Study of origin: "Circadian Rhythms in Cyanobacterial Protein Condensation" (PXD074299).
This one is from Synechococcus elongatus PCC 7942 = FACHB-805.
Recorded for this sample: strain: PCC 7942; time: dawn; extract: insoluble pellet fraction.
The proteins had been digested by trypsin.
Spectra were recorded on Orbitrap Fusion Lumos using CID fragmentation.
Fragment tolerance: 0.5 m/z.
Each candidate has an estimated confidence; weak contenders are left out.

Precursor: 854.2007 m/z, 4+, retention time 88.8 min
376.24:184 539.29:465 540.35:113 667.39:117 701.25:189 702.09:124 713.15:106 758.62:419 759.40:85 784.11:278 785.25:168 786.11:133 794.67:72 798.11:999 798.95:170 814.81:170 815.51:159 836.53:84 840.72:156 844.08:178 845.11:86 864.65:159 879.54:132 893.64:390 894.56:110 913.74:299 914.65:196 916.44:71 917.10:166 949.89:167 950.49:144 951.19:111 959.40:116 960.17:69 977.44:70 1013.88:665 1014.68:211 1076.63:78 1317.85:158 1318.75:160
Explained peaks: y1 = 376.24, y2 = 539.29, y2 isotope = 540.35, y3 = 667.39, b4 = 701.25, y11 2+ = 758.62, b11 2+ = 794.67, y12 2+ = 814.81, b12 2+ = 844.08, y13 2+ = 864.65, b13 2+ = 893.64, b14 2+ = 949.89, b7 = 1076.63, b21 2+ = 1317.85
Top candidate: [TMT6plex]-DVEQIVYFNSYVVLNPGNHSELQYK[TMT6plex] (strong)
Elemental formula: C151[13C]8H239N35[15N]2O46
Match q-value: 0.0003
Source protein: DNA-directed RNA polymerase subunit gamma (rpoC1, P42079)
Residues: 134-158
Measured neutral mass: 3412.774 Da